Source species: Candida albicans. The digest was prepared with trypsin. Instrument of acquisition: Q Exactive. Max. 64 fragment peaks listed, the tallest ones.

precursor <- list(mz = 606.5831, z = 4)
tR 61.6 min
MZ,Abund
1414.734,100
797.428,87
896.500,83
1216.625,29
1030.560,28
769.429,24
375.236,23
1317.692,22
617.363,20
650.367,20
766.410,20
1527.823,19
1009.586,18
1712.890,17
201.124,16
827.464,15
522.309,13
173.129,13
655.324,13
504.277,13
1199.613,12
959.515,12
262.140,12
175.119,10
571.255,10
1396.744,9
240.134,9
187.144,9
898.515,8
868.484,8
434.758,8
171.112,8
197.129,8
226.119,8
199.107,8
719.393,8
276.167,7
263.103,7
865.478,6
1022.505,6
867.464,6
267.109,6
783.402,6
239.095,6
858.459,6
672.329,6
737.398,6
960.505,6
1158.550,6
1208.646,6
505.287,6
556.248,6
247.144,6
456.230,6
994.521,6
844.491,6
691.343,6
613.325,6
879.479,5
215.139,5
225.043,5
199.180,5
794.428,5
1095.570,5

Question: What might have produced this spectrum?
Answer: KIHEAAFVLPTWADQVLNKKD
Probability correct: 0.99

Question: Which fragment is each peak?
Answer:
ion	m/z
internal-PT-CO	171.112
internal-PT	199.107
internal-FV	247.144
y(2)	262.140
internal-HE	267.109
y(4)	504.277
b(9)^2	505.287
internal-PTWAD	571.255
y(5)	617.363
b(6)	650.367
b(7)	797.428
y(7)-NH3	827.464
y(7)	844.491
b(8)-NH3	879.479
b(8)	896.500
y(8)	959.515
b(9)	1009.586
y(9)	1030.560
y(10)-NH3	1199.613
y(10)	1216.625
y(11)	1317.692
y(12)-H2O	1396.744
y(12)	1414.734
y(13)	1527.823

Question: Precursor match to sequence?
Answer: Compared with the calculated m/z (606.5825), the error amounts to +1.0 ppm.